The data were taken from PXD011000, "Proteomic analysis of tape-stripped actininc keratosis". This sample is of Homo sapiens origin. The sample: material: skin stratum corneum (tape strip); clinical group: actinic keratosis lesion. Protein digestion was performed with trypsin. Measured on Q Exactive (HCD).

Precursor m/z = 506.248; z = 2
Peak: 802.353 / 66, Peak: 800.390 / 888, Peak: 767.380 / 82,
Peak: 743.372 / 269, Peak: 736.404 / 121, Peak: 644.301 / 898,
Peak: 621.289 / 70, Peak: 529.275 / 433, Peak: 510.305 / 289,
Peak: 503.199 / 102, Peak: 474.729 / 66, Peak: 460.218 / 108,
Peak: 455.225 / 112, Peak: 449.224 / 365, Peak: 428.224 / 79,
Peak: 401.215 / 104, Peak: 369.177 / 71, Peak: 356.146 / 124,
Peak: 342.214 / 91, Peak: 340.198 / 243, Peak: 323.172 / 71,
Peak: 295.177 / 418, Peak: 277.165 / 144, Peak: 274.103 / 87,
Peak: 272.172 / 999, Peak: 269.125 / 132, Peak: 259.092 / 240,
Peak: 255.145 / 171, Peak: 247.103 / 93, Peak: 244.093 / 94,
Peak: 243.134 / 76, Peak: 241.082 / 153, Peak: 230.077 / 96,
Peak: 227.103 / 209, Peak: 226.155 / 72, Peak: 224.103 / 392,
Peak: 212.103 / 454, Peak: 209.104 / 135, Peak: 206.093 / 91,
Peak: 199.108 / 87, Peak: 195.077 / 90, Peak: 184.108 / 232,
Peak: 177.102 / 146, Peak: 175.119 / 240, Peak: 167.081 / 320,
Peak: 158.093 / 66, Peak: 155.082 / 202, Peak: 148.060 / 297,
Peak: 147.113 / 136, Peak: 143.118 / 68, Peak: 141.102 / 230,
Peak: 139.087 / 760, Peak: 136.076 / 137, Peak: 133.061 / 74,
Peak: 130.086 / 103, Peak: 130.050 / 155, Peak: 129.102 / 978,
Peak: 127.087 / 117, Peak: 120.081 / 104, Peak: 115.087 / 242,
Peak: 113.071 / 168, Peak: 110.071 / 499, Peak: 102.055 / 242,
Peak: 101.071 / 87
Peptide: (cam)-GPGVDQEPR
Estimated confidence: 80%
Not ruled out: n/a
Assignments: 101.071: imm. Q, 102.055: imm. E, 158.093: y1-17, 175.119: y1, 184.108: a2, 212.103: b2, 255.145: y2-17, 269.125: b3, 272.172: y2, 369.177: internal PGVD, 401.215: y3, 449.224: y8^2, 529.275: y4, 644.301: y5, 743.372: y6, 800.390: y7